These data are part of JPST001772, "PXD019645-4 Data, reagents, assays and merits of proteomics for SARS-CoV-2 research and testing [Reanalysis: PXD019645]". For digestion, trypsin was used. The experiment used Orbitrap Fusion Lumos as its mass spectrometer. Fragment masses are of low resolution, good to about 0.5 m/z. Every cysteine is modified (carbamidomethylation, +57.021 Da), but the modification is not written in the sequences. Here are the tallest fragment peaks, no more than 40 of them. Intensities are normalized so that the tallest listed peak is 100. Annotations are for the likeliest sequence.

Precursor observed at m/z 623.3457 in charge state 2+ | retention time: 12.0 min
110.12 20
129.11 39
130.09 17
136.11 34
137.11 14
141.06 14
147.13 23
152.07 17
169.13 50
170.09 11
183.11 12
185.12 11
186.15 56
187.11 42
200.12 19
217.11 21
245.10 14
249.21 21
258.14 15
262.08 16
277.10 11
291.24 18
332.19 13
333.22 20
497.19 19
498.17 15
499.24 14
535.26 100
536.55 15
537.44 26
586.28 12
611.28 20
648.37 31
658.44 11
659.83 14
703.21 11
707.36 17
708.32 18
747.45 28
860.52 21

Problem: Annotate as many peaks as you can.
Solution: y1 at 147.13, y3 at 291.24, y5 at 535.26, y6 at 648.37, y7 at 747.45, y8 at 860.52, b3 at 258.14, b5 at 499.24, y1-H2O at 129.11, y2-H2O at 186.15, b2-H2O at 169.13

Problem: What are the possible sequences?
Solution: GEAQLVIPFSGK
Chance of being right: 0.99
Next best: none

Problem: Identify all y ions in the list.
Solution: y1, y3, y5, y6, y7 and y8.

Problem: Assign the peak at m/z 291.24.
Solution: m/z 291.24 is labelled y3, which refers to the last 3 residues (SGK), charge 1+.

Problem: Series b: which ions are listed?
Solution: b3 and b5.

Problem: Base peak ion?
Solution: The peak at m/z 535.26 is y5: the last 5 residues (PFSGK), charge 1+.